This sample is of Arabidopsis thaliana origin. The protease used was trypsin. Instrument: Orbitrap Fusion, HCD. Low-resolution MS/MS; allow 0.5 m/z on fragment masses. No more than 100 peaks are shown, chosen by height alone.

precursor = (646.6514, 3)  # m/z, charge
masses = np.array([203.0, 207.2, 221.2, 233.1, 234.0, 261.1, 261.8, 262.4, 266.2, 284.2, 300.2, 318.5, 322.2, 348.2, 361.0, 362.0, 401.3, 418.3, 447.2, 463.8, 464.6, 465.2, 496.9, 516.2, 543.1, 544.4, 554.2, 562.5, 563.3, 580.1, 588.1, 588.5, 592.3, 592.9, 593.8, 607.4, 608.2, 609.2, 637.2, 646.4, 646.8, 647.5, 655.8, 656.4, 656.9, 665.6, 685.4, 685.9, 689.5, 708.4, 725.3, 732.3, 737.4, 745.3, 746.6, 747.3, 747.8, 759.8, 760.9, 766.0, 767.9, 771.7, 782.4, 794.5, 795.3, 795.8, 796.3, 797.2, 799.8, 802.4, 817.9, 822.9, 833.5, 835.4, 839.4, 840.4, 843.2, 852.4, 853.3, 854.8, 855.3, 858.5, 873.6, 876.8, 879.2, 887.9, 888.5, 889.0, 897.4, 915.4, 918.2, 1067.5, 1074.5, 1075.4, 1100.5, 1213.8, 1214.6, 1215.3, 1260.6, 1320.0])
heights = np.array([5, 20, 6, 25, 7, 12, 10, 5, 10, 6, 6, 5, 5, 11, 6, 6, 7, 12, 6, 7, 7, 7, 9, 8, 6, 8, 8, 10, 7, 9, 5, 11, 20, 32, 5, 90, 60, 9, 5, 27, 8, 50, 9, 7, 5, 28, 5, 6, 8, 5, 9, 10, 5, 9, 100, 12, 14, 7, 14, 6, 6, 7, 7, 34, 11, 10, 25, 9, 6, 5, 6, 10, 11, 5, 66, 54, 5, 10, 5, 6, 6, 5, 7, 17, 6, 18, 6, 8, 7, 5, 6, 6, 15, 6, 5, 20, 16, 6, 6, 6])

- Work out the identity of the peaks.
  233.1 a2, 261.1 b2, 348.2 b3, 401.3 y4-NH3, 418.3 y4, 447.2 b4, 592.3 b5-H2O or y16+++, 607.4 y11++, 725.3 b6, 746.6 y13++, 760.9 b13++, 796.3 y14++, 839.4 y15++, 1213.8 y11

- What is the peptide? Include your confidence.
  YPSVYDPYGPRPQPSSK
Confidence: high

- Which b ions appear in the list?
  b2, b3, b4, b6 and b13.

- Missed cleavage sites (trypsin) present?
  Count: 0.